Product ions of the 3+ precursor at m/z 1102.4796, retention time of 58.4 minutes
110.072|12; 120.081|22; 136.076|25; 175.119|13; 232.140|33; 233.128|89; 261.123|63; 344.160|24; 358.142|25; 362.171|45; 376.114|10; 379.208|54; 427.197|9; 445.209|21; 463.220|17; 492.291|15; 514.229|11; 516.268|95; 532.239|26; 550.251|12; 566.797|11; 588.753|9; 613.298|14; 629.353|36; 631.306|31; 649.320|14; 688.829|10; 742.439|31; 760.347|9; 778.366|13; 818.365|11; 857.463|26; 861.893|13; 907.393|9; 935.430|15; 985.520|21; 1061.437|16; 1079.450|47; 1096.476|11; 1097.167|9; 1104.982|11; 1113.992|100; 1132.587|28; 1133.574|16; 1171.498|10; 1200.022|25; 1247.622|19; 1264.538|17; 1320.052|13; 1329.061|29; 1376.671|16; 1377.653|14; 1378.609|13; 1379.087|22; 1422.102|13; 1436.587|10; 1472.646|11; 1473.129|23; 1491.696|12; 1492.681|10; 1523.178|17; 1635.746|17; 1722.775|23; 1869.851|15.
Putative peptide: PYTTSVEEGDPMEFSGSDEDFQDLLHFGR (firm)
Modifications: none | Precursor error: +0.8 ppm | Intensity explained: 89% | Bonds covered: 24 of 28 | From protein: WD repeat-containing protein 20 (WDR20, Q8TBZ3) | Position in protein: 314-342 | Residues the ladder does not order: P1-Y2, P11-E13, G16-S17
Interpreted peaks:
175.119  y1
232.140  y2
379.208  y3
516.268  y4
629.353  y5
742.439  y6
857.463  y7
985.520  y8
1132.587  y9
566.797  y9++
1247.622  y10
1376.671  y11
688.829  y11++
1491.696  y12
1635.746  y14
818.365  y14++
1722.775  y15
861.893  y15++
1869.851  y16
935.430  y16++
1113.992  y19++
1171.498  y20++
1200.022  y21++
1264.538  y22++
1329.061  y23++
1378.609  y24++
1422.102  y25++
1472.646  y26++
1523.178  y27++
261.123  b2
362.171  b3
463.220  b4
550.251  b5
649.320  b6
778.366  b7
907.393  b8
1079.450  b10
1436.587  b13
1104.982  y19-H2O++
1320.052  y23-H2O++
344.160  b3-H2O
445.209  b4-H2O
532.239  b5-H2O
631.306  b6-H2O
760.347  b7-H2O
1061.437  b10-H2O
233.128  a2
1096.476  precursor-H2O+++
358.142  int(PME)
110.072  imm H
120.081  imm F
136.076  imm Y

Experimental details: Sample: Homo sapiens. Fragmentation was done with HCD.